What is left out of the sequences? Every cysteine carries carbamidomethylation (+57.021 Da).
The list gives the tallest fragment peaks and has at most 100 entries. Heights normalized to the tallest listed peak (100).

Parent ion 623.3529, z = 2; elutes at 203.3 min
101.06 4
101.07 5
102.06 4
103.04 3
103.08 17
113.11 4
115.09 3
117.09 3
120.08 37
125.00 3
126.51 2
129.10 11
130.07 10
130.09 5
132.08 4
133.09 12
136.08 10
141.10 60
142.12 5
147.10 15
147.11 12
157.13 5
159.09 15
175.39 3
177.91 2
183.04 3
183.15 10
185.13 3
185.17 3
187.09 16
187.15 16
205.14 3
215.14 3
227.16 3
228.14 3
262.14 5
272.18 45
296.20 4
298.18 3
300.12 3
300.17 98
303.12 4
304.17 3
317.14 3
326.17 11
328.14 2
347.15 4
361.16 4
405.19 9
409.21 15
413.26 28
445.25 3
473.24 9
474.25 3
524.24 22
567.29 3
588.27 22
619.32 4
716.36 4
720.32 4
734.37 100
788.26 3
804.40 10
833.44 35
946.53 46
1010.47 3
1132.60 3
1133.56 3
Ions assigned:
y1 +K	147.11
y2 +D	262.14
y3 +F	409.21
y4 +D	524.24
y6 +PI	734.37
y7 +V	833.44
y8 +L	946.53
b2 +IW	300.17
b3 +L	413.26
y1-H2O	129.10
y1-NH3	130.09
y6-H2O	716.36
a2	272.18
internal PID	326.17
internal PIDF	473.24
internal PIDFD	588.27
imm. F	120.08
imm. W	159.09
Interpretation: IWLVPIDFDK
Confidence: 0.99
Close rivals: none close
Molecular formula: C62H92N12O15 | Precursor error: +8.6 ppm | Explained intensity: 62% | From protein: BEN domain-containing protein 3 (BEND3, Q5T5X7) | Organism: Homo sapiens | Measured neutral mass: 1244.691 Da | Order not fixed by the main ion series: I1-W2, P5-I6

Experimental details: Source species: Homo sapiens. Sample conditions: method: Q Exactive, LC-MS/MS. Proteins were cut into peptides with trypsin. MS/MS fragmentation: HCD.